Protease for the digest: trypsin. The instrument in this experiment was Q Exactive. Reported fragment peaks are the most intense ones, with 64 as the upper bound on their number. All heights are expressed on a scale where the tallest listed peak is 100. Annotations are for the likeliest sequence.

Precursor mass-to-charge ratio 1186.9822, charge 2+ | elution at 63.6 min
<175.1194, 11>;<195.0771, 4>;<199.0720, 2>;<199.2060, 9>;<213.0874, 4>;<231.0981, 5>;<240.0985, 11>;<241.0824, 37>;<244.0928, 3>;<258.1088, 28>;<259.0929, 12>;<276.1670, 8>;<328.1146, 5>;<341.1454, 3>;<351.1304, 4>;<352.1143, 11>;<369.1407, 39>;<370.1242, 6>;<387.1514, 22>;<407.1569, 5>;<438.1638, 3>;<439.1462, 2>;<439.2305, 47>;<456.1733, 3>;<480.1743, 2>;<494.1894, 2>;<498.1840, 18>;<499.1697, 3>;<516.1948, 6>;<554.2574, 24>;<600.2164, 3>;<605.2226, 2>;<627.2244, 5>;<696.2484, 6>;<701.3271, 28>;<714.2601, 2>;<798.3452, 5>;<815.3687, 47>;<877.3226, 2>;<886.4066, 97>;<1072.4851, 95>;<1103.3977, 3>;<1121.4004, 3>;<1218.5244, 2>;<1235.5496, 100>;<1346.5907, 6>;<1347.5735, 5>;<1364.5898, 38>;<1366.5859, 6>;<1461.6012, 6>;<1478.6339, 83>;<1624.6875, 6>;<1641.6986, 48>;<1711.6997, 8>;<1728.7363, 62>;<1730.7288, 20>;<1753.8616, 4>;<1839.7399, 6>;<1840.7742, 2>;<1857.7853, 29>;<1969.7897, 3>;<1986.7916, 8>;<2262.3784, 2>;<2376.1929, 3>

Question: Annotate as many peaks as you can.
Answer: y1 = 175.1194 | a2 = 231.0981 | internal EQ-H2O = 240.0985 | b2-H2O = 241.0824 | internal NE = 244.0928 | internal EQ = 258.1088 | b2 = 259.0929 | y2 = 276.1670 | b3-H2O = 369.1407 | b3-NH3 = 370.1242 | b3 = 387.1514 | internal YNE = 407.1569 | y3 = 439.2305 | internal ESYN = 494.1894 | b4-H2O = 498.1840 | b4-NH3 = 499.1697 | b4 = 516.1948 | y4 = 554.2574 | b5-H2O = 627.2244 | y5 = 701.3271 | b6-H2O = 714.2601 | y6-NH3 = 798.3452 | y6 = 815.3687 | b7-H2O = 877.3226 | y7 = 886.4066 | y8 = 1072.4851 | b9-NH3 = 1121.4004 | y9-NH3 = 1218.5244 | y9 = 1235.5496 | y10-H2O = 1346.5907 | y10-NH3 = 1347.5735 | y10 = 1364.5898 | y11-NH3 = 1461.6012 | y11 = 1478.6339 | y12 = 1641.6986 | y13-NH3 = 1711.6997 | y13 = 1728.7363 | y14 = 1857.7853 | y15-NH3 = 1969.7897

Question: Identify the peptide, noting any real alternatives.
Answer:
* EEQEESYNEYWANFDYTR - 99%

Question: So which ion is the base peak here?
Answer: m/z 1235.5496 is y9: the last 9 residues (YWANFDYTR), charge 1+.

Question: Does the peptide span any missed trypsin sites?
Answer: No missed cleavages.

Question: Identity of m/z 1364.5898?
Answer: mz=1364.5898; ion=y10; description=the last 10 residues (EYWANFDYTR), charge 1+